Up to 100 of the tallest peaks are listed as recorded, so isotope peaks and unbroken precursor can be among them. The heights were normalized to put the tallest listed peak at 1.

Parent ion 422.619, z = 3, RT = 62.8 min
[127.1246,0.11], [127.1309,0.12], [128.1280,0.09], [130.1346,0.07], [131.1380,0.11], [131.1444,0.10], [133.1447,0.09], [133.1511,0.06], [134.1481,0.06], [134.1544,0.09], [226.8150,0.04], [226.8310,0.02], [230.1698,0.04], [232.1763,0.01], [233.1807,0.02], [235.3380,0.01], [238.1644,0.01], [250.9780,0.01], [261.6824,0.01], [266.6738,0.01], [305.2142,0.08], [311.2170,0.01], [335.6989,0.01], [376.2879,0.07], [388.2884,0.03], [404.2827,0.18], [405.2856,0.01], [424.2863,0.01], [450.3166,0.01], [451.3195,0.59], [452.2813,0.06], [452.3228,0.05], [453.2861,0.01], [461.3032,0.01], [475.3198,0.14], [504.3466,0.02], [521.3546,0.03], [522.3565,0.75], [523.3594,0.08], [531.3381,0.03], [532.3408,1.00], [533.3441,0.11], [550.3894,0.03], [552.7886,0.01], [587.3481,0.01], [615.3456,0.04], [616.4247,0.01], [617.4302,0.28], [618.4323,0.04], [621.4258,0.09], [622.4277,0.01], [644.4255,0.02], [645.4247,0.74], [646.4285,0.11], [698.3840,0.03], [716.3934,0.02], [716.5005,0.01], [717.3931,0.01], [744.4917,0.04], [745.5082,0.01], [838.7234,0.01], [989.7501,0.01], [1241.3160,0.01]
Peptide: (+304.21)-VAGLVAK(+304.21)
Estimated confidence: 99%
Mods: a TMTpro tag on the N-terminus and a TMTpro tag on K7; Monoisotopic mass: 1264.8364 Da; Matched intensity: 90%; Cleavages seen: 6 of 6; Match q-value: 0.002; Species: Bdellovibrio bacteriovorus; Precursor neutral mass: 1264.835 Da
Ion assignments:
451.3195	y1
522.3565	y2
261.6824	y2^2+
621.4258	y3
311.2170	y3^2+
404.2827	b1
475.3198	b2
532.3408	b3
645.4247	b4
744.4917	b5
716.5005	y4-H2O
376.2879	a1
504.3466	a3
617.4302	a4
305.2142	whole tag
127.1246	reporter
127.1309	reporter
128.1280	reporter
130.1346	reporter
131.1380	reporter
131.1444	reporter
133.1447	reporter
133.1511	reporter
134.1481	reporter
134.1544	reporter
405.2856	b1 isotope
452.3228	y1 isotope
523.3594	y2 isotope
533.3441	b3 isotope
618.4323	a4 isotope
622.4277	y3 isotope
646.4285	b4 isotope

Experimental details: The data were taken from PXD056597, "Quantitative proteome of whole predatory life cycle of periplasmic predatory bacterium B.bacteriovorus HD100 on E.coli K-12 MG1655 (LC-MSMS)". The sample was taken from Bdellovibrio bacteriovorus HD100. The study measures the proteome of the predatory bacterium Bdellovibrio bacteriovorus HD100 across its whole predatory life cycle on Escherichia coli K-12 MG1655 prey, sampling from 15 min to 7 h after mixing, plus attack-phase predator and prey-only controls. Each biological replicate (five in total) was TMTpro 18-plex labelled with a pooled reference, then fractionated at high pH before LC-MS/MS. Recorded for this sample: strain: HD100 and K-12 MG1655; material: cell pellet; genotype: wild type; medium: Ca/HEPES buffer. Proteins were digested with trypsin. MS instrument: Orbitrap Fusion Lumos.